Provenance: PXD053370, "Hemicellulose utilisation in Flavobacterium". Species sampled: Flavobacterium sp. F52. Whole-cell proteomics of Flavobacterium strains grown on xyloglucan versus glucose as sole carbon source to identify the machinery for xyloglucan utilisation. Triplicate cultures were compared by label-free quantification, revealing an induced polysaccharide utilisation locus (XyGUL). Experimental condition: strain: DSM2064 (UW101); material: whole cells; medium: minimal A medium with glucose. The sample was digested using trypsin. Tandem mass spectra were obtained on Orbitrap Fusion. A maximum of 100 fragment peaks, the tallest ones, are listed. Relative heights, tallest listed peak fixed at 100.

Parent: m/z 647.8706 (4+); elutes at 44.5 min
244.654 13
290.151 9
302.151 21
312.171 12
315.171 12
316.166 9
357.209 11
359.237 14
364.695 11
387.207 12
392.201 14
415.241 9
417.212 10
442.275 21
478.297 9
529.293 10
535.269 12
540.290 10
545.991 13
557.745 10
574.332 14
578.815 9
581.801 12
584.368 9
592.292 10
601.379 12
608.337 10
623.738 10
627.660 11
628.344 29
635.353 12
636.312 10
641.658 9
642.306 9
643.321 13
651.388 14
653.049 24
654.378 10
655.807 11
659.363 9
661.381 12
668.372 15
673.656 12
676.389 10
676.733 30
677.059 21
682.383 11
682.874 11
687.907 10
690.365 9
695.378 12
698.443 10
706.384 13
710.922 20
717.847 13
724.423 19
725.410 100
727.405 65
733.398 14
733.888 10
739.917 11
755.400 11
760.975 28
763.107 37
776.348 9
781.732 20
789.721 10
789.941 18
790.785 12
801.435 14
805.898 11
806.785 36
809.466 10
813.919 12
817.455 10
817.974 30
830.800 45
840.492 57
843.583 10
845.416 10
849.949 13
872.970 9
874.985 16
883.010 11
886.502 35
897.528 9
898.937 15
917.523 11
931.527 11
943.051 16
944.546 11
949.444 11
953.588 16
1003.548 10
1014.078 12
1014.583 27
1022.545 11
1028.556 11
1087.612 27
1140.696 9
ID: VAMLFAALHPEIVDKLIVADIGPR
Confidence: confident, 99%
Modified residues: none
Elemental formula: C120H198N30O31S
Calculated mass: 2587.4560 Da
Explained intensity: 39%
Cleavages seen: 11 of 23
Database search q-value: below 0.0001
Precursor neutral mass: 2587.453 Da
Fragment assignments:
| m/z | ion |
|---|---|
| 302.151 | b3 |
| 316.166 | int(AML) |
| 357.209 | int(DKL) |
| 415.241 | b4 |
| 442.275 | y4 |
| 581.801 | b11-H2O^2+ |
| 628.344 | y6 |
| 654.378 | b18^3+ |
| 676.389 | y19^3+ |
| 725.410 | y20^3+ |
| 727.405 | y7 |
| 763.107 | y21^3+ |
| 806.785 | y22^3+ |
| 809.466 | y15-NH3^2+ |
| 817.455 | b8 |
| 817.974 | y15^2+ |
| 840.492 | y8 |
| 874.985 | b16^2+ |
| 886.502 | y16^2+ |
| 931.527 | b17^2+ |
| 943.051 | y17^2+ |
| 1014.078 | y19^2+ |
| 1014.583 | y19^2+ M+1 |
| 1087.612 | y20^2+ |